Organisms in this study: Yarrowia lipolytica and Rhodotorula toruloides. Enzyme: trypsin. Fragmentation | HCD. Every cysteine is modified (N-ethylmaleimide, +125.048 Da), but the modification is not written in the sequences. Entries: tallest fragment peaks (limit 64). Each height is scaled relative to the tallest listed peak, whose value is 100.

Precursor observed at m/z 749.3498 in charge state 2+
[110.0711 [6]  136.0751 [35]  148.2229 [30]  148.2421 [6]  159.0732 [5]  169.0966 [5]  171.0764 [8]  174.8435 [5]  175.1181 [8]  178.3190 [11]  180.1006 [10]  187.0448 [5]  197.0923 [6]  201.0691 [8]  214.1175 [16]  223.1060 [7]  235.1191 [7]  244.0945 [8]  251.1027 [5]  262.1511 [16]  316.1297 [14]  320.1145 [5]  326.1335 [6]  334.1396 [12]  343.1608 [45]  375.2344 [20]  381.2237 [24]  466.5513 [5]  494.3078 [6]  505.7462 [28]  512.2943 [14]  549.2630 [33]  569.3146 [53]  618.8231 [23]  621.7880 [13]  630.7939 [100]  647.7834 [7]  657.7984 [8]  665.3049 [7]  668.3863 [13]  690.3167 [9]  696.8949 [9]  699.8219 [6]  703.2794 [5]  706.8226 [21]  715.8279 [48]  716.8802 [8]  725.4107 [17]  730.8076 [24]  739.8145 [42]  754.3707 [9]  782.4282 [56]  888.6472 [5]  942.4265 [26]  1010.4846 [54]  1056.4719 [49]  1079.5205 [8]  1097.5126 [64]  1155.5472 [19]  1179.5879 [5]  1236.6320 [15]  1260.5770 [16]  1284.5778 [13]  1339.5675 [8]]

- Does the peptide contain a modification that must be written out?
  Negative.

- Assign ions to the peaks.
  {"y3 +PHK": 381.2237, "y7": 754.3707, "y9 +GM": 942.4265, "y10 +N": 1056.4719, "y11 +V": 1155.5472, "y12 +E": 1284.5778, "y13++ +N": 699.8219, "b2 +VN": 214.1175, "b3 +E": 343.1608, "b2-NH3": 197.0923, "b3-NH3": 326.1335, "H immonium": 110.0711}

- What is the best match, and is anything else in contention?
  VNEVNGMNGMAPHK (99%)